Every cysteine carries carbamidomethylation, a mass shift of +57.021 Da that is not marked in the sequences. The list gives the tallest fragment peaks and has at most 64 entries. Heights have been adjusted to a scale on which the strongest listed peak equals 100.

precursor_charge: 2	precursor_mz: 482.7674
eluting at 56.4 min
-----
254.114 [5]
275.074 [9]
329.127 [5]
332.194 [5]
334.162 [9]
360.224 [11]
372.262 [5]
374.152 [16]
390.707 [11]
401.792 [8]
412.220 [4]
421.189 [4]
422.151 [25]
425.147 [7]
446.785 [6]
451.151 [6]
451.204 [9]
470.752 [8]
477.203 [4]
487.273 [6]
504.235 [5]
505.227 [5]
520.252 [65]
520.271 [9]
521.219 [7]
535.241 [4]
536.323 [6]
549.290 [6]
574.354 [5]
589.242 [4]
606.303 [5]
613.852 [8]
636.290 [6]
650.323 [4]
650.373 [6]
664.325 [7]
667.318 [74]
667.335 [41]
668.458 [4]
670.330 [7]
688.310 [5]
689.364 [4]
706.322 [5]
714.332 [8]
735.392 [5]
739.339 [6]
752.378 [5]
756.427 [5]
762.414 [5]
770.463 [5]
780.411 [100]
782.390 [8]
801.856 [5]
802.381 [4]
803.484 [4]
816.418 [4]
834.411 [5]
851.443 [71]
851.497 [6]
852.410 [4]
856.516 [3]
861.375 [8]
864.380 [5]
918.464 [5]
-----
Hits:
1. LALFCNVK - 99%
Modifications: only the fixed ones
Molecular formula: C44H73N11O11S
Theoretical neutral mass: 963.5212 Da
Precursor error: -1.0 ppm
Cleavages seen: 5 of 7
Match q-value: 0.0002
Species: Flavobacterium johnsoniae
Neutral mass: 963.520 Da
Assignments:
* 360.224 = y(3) +NVK
* 520.252 = y(4) +C
* 667.318 = y(5) +F
* 334.162 = y(5)^2
* 780.411 = y(6) +L
* 390.707 = y(6)^2
* 851.443 = y(7) +A
* 834.411 = y(7)-NH3
* 332.194 = internal ALF
* 421.189 = internal LFC
* 422.151 = internal FCN
* 521.219 = internal FCNV

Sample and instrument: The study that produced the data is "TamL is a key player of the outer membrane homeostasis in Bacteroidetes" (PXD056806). Biological source: Flavobacterium johnsoniae. Sample details: medium: CYE medium. Peptides were produced with trypsin as the protease. Instrument of acquisition: timsTOF Pro.